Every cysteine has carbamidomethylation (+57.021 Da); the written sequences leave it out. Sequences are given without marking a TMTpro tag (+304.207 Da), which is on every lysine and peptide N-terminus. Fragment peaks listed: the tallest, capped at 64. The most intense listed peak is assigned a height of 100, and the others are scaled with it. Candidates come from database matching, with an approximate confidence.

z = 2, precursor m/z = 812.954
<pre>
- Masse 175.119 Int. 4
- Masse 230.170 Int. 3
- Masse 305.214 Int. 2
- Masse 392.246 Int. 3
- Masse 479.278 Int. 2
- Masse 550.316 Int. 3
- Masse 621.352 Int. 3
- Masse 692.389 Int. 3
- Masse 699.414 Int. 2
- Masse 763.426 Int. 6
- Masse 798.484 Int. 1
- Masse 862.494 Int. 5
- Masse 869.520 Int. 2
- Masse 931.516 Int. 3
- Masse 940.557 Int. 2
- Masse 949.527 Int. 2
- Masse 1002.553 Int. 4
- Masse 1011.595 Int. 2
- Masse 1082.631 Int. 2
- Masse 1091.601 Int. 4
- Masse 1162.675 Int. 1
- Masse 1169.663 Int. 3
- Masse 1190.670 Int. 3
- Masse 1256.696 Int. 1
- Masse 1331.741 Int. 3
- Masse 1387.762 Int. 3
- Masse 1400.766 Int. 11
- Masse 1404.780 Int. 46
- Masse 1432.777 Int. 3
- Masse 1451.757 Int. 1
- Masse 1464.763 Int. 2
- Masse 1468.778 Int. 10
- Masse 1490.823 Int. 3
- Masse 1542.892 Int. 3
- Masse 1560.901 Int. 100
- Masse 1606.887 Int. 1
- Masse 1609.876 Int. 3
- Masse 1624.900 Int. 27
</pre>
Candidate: SSAAAAVSAAVLM[Oxidation]R, probability 0.99
Formula: C62[13C]7H122N18[15N]2O22S; Species: Python bivittatus; Precursor neutral mass: 1623.893 Da; Order not fixed by the main ion series: L12-M13
Fragment matches:
<pre>
- Masse 175.119 Int. 4 = y1
- Masse 230.170 Int. 3 = none
- Masse 305.214 Int. 2 = tag ion
- Masse 392.246 Int. 3 = b1
- Masse 479.278 Int. 2 = b2
- Masse 550.316 Int. 3 = b3
- Masse 621.352 Int. 3 = b4
- Masse 692.389 Int. 3 = b5
- Masse 699.414 Int. 2 = y7-64
- Masse 763.426 Int. 6 = b6
- Masse 798.484 Int. 1 = y8-64
- Masse 862.494 Int. 5 = b7
- Masse 869.520 Int. 2 = y9-64
- Masse 931.516 Int. 3 = b8-18
- Masse 940.557 Int. 2 = y10-64
- Masse 949.527 Int. 2 = b8
- Masse 1002.553 Int. 4 = b9-18
- Masse 1011.595 Int. 2 = y11-64
- Masse 1082.631 Int. 2 = y12-64
- Masse 1091.601 Int. 4 = b10
- Masse 1162.675 Int. 1 = a11
- Masse 1169.663 Int. 3 = y13-64
- Masse 1190.670 Int. 3 = b11
- Masse 1256.696 Int. 1 = none
- Masse 1331.741 Int. 3 = none
- Masse 1387.762 Int. 3 = none
- Masse 1400.766 Int. 11 = none
- Masse 1404.780 Int. 46 = none
- Masse 1432.777 Int. 3 = b13-18
- Masse 1451.757 Int. 1 = none
- Masse 1464.763 Int. 2 = none
- Masse 1468.778 Int. 10 = none
- Masse 1490.823 Int. 3 = none
- Masse 1542.892 Int. 3 = none
- Masse 1560.901 Int. 100 = none
- Masse 1606.887 Int. 1 = none
- Masse 1609.876 Int. 3 = none
- Masse 1624.900 Int. 27 = prec
</pre>

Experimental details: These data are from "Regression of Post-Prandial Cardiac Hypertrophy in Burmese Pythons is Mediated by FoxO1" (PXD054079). Organism: Python bivittatus. Conditions of this sample: material: heart ventricle tissue; mixed: pooled feeding timepoints (TMT multiplex). Proteins were digested with trypsin. Tandem mass spectra were obtained on Q Exactive HF-X. These are deconvoluted peaks, so an ion of higher charge, the precursor included, can appear at its 1+ m/z.